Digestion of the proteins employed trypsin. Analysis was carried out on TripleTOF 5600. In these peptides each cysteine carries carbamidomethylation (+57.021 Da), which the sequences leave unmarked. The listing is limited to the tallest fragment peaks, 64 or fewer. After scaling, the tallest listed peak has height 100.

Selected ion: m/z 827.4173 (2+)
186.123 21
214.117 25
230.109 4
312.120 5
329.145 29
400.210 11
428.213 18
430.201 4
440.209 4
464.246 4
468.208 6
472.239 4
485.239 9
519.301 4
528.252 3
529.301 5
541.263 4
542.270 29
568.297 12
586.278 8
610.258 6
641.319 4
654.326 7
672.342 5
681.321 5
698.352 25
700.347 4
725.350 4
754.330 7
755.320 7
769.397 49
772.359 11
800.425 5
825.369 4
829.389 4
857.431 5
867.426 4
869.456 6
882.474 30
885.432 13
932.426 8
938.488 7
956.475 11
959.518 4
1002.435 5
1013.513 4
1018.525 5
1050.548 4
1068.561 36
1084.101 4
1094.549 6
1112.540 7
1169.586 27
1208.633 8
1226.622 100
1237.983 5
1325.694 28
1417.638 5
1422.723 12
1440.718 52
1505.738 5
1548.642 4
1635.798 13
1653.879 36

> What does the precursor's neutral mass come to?
1652.820 Da, calculated as (m/z − 1.00728) × 2.

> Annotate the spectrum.
186.123: a2 | 214.117: b2 | 312.120: b3-NH3 | 329.145: b3 | 400.210: a4 | 428.213: b4 | 468.208: b5-NH3 | 485.239: b5 | 542.270: y4 | 586.278: b6 | 681.321: y6-NH3 | 698.352: y6 | 754.330: b7-H2O | 755.320: b7-NH3 | 769.397: y7 | 772.359: b7 | 867.426: b8-H2O | 882.474: y8 | 885.432: b8 | 938.488: b9-H2O | 956.475: b9 | 1013.513: b10 | 1068.561: y9 | 1094.549: b11-H2O | 1112.540: b11 | 1169.586: b12 | 1208.633: y11-H2O | 1226.622: y11 | 1325.694: y12 | 1422.723: y13-H2O | 1440.718: y13

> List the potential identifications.
#1 NVDVGTWIAGVGYRF, probability 0.99